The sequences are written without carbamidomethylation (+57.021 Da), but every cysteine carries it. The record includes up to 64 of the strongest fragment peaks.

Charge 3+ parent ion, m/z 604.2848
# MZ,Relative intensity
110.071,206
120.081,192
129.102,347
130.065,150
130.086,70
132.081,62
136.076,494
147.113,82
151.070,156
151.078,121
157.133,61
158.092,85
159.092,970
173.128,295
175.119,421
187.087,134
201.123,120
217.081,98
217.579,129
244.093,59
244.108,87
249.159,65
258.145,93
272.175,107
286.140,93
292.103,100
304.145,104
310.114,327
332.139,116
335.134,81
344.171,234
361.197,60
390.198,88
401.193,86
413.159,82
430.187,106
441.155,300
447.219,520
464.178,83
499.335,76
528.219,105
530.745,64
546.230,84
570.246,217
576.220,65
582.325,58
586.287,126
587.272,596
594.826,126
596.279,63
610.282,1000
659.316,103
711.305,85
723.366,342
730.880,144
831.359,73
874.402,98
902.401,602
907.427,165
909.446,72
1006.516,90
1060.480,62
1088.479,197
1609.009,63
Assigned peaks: 110.071 is H immonium; 129.102 is y1-H2O; 130.086 is y1-NH3; 136.076 is Y immonium; 147.113 is y1; 159.092 is W immonium; 187.087 is y3-NH3(2+); 244.093 is int NE; 258.145 is y2-H2O; 286.140 is int IDG; 335.134 is int YGN; 390.198 is y3; 447.219 is y4; 464.178 is int YGNE; 528.219 is b5-H2O; 546.230 is b5; 610.282 is y5; 659.316 is b6; 723.366 is y6; 831.359 is b8; 874.402 is a9; 902.401 is b9; 909.446 is y7; 1060.480 is a10; 1088.479 is b10
Peptide call: SGYTHIDGAWIYGNEK
Estimated probability: 0.99
Also possible: none close
Modified residues: none | Formula: C82H115N21O26 | Theoretical neutral mass: 1809.8322 Da | Mass error: +0.2 ppm | Intensity explained: 52% | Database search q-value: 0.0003

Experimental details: Biological source: Phaffia rhodozyma. Sample conditions: strain: CBS 6938; genotype: wild type; material: cells; time: 12 h culture; extract: K-ε-GG ubiquitin remnant peptide enrichment. For digestion, trypsin was used. Acquisition details: instrument Q Exactive HF-X, fragmentation HCD.